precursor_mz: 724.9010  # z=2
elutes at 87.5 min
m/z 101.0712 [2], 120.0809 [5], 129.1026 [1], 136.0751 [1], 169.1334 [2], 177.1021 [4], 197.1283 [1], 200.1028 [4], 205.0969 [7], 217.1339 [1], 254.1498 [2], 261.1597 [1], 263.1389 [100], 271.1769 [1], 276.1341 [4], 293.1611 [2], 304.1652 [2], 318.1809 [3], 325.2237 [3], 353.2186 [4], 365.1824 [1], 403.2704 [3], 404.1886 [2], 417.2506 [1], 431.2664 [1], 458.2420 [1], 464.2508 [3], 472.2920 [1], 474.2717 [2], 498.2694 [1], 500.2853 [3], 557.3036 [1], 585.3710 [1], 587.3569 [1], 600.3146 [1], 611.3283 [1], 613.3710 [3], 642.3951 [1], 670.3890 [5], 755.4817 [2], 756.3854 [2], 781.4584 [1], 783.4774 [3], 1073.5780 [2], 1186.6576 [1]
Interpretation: GFAQPVGVFLGIPF [leaning]
Interpreted peaks:
* 263.1389 = y2
* 205.0969 = b2
* 276.1341 = b3
* 404.1886 = b4
* 600.3146 = b6
* 1073.5780 = b11
* 1186.6576 = b12
* 177.1021 = a2
* 169.1334 = int PV-28
* 197.1283 = int PV
* 200.1028 = int AQ
* 254.1498 = int PVG
* 261.1597 = int FL
* 304.1652 = int GVF
* 318.1809 = int FLG
* 353.2186 = int PVGV
* 417.2506 = int GVFL
* 431.2664 = int FLGI
* 500.2853 = int PVGVF
* 613.3710 = int PVGVFL
* 101.0712 = imm Q
* 120.0809 = imm F

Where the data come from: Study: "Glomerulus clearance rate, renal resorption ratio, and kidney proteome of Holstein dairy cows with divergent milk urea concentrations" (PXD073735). Sample source (organism): Bos taurus. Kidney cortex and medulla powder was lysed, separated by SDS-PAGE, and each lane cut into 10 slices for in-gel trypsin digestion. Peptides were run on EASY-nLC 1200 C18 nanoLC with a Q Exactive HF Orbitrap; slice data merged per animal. The digesting enzyme was trypsin. Mass spectrometer: Q Exactive HF.